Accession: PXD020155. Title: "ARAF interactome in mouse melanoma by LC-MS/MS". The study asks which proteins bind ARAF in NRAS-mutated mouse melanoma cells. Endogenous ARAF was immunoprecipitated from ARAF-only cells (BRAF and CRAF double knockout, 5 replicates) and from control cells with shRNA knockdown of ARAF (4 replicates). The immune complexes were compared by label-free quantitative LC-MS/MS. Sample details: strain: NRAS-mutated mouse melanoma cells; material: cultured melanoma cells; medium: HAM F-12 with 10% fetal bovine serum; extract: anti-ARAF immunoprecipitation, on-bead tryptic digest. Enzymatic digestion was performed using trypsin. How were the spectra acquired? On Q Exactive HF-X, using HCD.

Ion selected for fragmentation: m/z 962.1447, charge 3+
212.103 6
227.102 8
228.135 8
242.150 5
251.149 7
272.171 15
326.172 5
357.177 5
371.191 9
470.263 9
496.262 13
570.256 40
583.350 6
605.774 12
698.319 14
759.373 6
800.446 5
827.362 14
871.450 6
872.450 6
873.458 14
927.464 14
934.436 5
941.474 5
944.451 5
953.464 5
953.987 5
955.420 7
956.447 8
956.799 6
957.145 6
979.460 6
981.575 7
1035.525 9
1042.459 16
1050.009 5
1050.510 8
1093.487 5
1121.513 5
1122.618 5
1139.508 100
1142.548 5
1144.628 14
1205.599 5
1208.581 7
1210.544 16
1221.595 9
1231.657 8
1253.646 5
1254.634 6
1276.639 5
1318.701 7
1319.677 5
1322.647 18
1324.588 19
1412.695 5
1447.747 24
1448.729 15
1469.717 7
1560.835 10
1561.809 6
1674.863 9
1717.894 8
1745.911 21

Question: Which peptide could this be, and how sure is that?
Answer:
#1 GAIEVLIREYSSELNAPSQESDSHPR	99%

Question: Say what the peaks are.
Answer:
228.135  int(LN)
242.150  b3
272.171  y2
357.177  int(ELN)
371.191  b4
470.263  b5
496.262  y4
570.256  y10^2
583.350  b6
605.774  y11^2
698.319  y6
827.362  y7
873.458  b16^2
955.420  y8
981.575  b9
1042.459  y9
1121.513  y10-H2O
1139.508  y10
1142.548  y20-H2O^2
1144.628  b10
1210.544  y11
1231.657  b11
1318.701  b12
1324.588  y12
1447.747  b13
1560.835  b14
1674.863  b15
1745.911  b16

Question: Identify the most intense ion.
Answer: The signal at m/z 1139.508 is annotated y10: the last 10 residues (PSQESDSHPR), charge 1+.

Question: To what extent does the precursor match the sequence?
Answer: Calculation gives m/z 962.1406, hence an error of +4.3 ppm.

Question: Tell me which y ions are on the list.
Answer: y2, y4, y6, y7, y8, y9, y10, y11 and y12.

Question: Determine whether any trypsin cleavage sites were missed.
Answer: Count: 1. Location: after R8.